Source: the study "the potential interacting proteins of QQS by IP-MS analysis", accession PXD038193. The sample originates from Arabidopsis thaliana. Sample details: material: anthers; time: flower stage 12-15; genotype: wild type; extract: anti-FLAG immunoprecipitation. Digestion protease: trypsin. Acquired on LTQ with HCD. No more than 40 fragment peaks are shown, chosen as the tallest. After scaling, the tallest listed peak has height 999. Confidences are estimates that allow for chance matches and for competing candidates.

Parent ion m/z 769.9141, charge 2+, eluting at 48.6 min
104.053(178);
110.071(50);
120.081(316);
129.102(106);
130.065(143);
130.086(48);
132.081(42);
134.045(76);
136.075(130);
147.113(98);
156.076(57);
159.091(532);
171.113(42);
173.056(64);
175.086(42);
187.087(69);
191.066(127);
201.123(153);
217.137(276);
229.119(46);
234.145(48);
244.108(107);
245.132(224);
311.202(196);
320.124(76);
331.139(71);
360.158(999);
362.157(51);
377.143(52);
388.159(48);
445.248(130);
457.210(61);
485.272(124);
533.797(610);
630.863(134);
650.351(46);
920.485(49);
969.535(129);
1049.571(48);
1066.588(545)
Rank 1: MLDIPPAAEALNGVK (prob. 0.90)
Modifications: none | Formula: C68H115N17O21S | Mass error: -2.4 ppm | Intensity explained: 57% | Bonds covered: 5 of 14 | Cleavage: one end was not made by the enzyme | Stretches of unproven order: M1-L2, P6-V14
Fragment matches: {"immonium M": 104.05, "y1-H2O": 129.10, "y1-NH3": 130.09, "y1": 147.11, "internal LD-CO": 201.12, "a2": 217.14, "internal LD": 229.12, "b2": 245.13, "b3": 360.16, "y10(2+)": 485.27, "y11(2+)": 533.80, "y10": 969.54, "y11-NH3": 1049.57, "y11": 1066.59}